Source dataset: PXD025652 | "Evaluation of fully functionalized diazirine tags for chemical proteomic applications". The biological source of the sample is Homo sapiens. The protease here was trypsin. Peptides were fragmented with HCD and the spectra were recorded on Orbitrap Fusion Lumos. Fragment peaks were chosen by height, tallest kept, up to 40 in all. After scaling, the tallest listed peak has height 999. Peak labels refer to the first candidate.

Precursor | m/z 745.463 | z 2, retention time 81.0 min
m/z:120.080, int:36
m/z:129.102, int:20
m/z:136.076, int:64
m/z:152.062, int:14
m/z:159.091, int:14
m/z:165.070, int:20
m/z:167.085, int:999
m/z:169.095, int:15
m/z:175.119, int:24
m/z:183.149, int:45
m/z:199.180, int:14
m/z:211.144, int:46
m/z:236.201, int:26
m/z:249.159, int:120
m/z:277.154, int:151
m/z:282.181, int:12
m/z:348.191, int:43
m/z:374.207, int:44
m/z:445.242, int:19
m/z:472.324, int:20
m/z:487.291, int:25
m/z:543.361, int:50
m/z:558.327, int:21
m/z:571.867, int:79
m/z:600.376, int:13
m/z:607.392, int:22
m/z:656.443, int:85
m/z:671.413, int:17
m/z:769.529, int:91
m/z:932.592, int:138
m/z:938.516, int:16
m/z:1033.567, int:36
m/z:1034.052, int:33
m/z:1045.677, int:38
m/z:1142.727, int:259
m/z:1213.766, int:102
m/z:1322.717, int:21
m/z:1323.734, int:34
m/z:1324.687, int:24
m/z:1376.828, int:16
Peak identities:
* 175.119 = y1 +R
* 472.324 = y4 +AIL
* 543.361 = y5 +A
* 656.443 = y6 +I
* 769.529 = y7 +L
* 932.592 = y8 +Y
* 1045.677 = y9 +L
* 1142.727 = y10 +P
* 571.867 = y10(2+)
* 1213.766 = y11 +A
* 607.392 = y11(2+)
* 1376.828 = y12 +Y
* 277.154 = b2 +IY
* 348.191 = b3 +A
* 445.242 = b4 +P
* 558.327 = b5 +L
* 249.159 = a2
* 169.095 = internal AP
* 183.149 = internal PL-28
* 211.144 = internal PL
* 282.181 = internal APL
* 374.207 = internal PLY
* 487.291 = internal PLYL
* 600.376 = internal PLYLI
* 671.413 = internal PLYLIA
* 136.076 = immonium Y
Ranking:
- IYAPLYLIAAILR: 99%
Modified residues: none; Intensity explained: 54%; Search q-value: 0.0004; Source protein: Transmembrane protein 135 (TMEM135, Q86UB9); Protein positions: 41-53; Organism: Homo sapiens; Measured neutral mass: 1488.911 Da